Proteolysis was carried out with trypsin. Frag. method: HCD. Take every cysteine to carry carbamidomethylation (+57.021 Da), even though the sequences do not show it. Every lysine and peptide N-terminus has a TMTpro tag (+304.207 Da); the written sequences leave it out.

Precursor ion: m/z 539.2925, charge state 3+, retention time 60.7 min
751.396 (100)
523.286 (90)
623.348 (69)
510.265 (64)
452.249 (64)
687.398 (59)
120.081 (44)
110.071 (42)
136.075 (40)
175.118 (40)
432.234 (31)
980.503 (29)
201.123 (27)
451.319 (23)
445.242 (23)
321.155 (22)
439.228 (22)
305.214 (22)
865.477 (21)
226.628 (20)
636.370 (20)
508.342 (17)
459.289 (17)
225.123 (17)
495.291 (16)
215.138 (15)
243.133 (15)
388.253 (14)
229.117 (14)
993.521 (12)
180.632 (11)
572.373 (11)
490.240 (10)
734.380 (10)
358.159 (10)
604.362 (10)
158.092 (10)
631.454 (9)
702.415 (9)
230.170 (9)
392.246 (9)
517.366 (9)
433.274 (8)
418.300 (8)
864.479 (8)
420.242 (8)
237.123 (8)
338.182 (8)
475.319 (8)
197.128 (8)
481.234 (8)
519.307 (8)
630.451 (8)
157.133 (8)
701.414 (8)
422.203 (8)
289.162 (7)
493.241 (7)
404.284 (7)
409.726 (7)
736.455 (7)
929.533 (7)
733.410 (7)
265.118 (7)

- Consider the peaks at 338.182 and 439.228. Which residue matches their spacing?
  The distance between the peaks is 101.046, which fits the residue mass of threonine (T), 101.048.

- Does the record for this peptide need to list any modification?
  Yes, the following: oxidation on M1.

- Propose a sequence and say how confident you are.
  M(ox)ALDIEIATYR (confident)

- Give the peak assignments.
  imm. Y at 136.075, y1-17 at 158.092, y1 at 175.118, int LD-28 at 201.123, int IE-28 at 215.138, int IE-18 at 225.123, int LD at 229.117, int TY-28 at 237.123, int IE at 243.133, int TY at 265.118, tag ion at 305.214, y2-17 at 321.155, y2 at 338.182, int DIE at 358.159, y3-17 at 422.203, y3 at 439.228, b1 at 452.249, b2-64 at 459.289, y4-17 at 493.241, a2 at 495.291, y4 at 510.265, b2 at 523.286, b3-64 at 572.373, y5 at 623.348, b3 at 636.370, b4-64 at 687.398, y6-18 at 734.380, b4 at 751.396, b5 at 864.479, y7 at 865.477, y8 at 980.503, b6 at 993.521

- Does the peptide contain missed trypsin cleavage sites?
  There are none.

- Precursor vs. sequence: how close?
  The m/z calculates to 539.2943, so the error is -3.4 ppm.

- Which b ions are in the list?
  b1, b2, b3, b4, b5 and b6.